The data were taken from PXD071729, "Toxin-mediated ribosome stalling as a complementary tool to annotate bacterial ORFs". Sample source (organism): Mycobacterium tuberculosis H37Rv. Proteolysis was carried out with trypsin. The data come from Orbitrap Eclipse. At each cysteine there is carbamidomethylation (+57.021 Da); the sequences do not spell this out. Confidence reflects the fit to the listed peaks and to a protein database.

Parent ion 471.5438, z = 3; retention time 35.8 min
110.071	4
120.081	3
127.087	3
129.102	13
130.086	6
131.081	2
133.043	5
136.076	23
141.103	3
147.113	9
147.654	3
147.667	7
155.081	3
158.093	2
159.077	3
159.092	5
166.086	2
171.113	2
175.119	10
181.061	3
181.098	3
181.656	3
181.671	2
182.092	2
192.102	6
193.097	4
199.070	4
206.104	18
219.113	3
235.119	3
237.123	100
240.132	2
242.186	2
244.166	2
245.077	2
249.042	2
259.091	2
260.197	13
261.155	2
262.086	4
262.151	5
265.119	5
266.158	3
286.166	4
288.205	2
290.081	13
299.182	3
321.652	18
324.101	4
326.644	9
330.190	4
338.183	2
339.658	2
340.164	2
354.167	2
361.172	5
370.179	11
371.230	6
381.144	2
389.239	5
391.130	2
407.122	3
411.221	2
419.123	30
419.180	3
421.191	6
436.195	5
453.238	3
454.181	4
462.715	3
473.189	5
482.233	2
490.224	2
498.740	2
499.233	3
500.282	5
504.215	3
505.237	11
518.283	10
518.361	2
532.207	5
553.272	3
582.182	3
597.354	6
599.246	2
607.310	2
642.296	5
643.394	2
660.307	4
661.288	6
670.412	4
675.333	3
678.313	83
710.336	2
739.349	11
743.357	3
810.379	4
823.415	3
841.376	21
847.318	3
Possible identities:
#1 EDATWAPHGGESR | 0.90
Mods: none
Molecular formula: C59H85N19O22
Calculated mass: 1411.6117 Da
Precursor error: -1.5 ppm
Intensity explained: 15%
Cleavages seen: 8 of 12
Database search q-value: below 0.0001
Residues the ladder does not order: E1-D2, A3-T4, G9-E11
Fragment ions: 110.071 imm H, 158.093 y1-NH3, 159.092 imm W, 175.119 y1, 245.077 b2, 262.151 y2, 321.652 y6^2+, 361.172 y7-H2O^2+, 370.179 y7^2+, 490.224 y9-NH3^2+, 498.740 y9^2+, 505.237 y5, 642.296 y6, 739.349 y7, 810.379 y8
Probable second peptide in the scan: TYCEELK, 2+, precursor 471.72. Ions: 147.113 y1, 260.197 y2, 265.119 b2, 389.239 y3, 518.283 y4, 678.313 y5, 841.376 y6